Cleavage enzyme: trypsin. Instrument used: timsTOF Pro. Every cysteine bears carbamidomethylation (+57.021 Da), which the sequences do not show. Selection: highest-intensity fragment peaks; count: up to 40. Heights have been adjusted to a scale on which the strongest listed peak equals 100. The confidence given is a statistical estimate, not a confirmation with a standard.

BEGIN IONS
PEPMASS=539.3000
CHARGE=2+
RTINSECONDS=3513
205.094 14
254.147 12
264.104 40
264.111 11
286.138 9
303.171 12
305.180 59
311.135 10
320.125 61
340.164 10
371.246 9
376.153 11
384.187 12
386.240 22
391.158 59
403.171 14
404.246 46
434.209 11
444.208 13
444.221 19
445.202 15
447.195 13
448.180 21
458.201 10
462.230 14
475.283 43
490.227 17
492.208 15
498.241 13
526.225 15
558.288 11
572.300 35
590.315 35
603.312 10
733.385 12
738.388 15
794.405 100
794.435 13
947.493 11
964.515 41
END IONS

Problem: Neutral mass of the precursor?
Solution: The m/z less the proton mass (1.00728), all multiplied by 2, is 1076.585 Da.

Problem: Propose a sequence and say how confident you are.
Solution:
#1 LGLGFDAVTGK (firm, 99%)

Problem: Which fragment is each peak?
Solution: 305.18 y(3) | 404.25 y(4) | 475.28 y(5) | 590.32 y(6) | 794.41 y(8) | 964.52 y(10) | 603.31 b(6) | 386.24 y(4)-H2O | 572.30 y(6)-H2O | 947.49 y(10)-NH3 | 286.14 int. DAV | 320.13 int. GFD | 391.16 int. GFDA

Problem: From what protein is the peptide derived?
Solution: Complement component C7 (GSONMT00004195001, A0A060YFI6, Oncorhynchus mykiss), residues 148 to 158; number of other genes with the same peptide: 4.